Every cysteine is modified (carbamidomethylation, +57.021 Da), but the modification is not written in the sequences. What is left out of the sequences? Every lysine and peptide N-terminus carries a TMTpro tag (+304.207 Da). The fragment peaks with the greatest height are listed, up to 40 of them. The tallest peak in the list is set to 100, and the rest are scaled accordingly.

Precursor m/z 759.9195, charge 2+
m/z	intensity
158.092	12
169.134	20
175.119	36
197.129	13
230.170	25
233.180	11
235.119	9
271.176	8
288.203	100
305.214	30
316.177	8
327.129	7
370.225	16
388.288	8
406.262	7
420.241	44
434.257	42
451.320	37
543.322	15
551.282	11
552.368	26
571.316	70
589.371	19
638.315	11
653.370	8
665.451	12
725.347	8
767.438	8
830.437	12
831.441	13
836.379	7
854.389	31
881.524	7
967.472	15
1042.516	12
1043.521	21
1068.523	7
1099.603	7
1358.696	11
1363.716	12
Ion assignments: y1 +K = 451.32, y2 +T = 552.37, y3 +L = 665.45, y5 +SE = 881.52, y7 +MS = 1099.60, b1 +D = 420.24, b2 +M = 551.28, b3 +S = 638.32, b4 +S = 725.35, b5 +E = 854.39, b6 +L = 967.47, b7 +T = 1068.52, b5-H2O = 836.38, cleaved tag = 305.21
Assignment: DMSSELTK, 99%
PTMs: only the fixed ones | Calculated monoisotopic mass: 1517.8256 Da | Error: -0.8 ppm | Explained intensity: 33% | Cleavages seen: 7 of 7 | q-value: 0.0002 | Observed mass: 1517.824 Da | Order not shown by the fragments: none

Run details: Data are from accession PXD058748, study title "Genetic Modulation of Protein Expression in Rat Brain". The biological material was derived from Rattus norvegicus. Protease used: trypsin. Fragment spectra were generated by HCD and measured on Orbitrap Fusion.